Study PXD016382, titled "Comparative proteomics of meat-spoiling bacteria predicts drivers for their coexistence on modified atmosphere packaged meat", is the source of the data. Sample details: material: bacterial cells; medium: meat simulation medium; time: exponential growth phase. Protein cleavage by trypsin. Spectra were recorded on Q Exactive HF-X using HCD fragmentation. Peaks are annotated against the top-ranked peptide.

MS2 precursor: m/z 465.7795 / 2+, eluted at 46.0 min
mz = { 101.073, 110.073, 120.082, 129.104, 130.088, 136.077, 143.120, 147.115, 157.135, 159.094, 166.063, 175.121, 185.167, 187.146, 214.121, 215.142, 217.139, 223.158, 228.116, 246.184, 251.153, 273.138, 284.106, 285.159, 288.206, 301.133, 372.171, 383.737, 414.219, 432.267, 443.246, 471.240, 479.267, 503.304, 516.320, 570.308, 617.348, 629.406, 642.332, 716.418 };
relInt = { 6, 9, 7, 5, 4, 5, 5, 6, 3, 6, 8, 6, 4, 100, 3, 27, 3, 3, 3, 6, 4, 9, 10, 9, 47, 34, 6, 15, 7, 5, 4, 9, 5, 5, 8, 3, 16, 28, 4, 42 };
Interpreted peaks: [(129.104, "y1-H2O"), (130.088, "y1-NH3"), (147.115, "y1"), (159.094, "Imm-W"), (187.146, "a2"), (214.121, "internal VN"), (215.142, "b2"), (246.184, "y2"), (285.159, "internal VNA"), (372.171, "internal NAW"), (432.267, "y3"), (471.240, "internal VNAW"), (503.304, "y4"), (617.348, "y5"), (716.418, "y6")]
Likeliest peptide: TLVNAWVK - 99%
Modified residues: none
Elemental formula: C44H71N11O11
Precursor error: +11.8 ppm
Share of listed intensity explained: 51%
Bond coverage: 6 of 7
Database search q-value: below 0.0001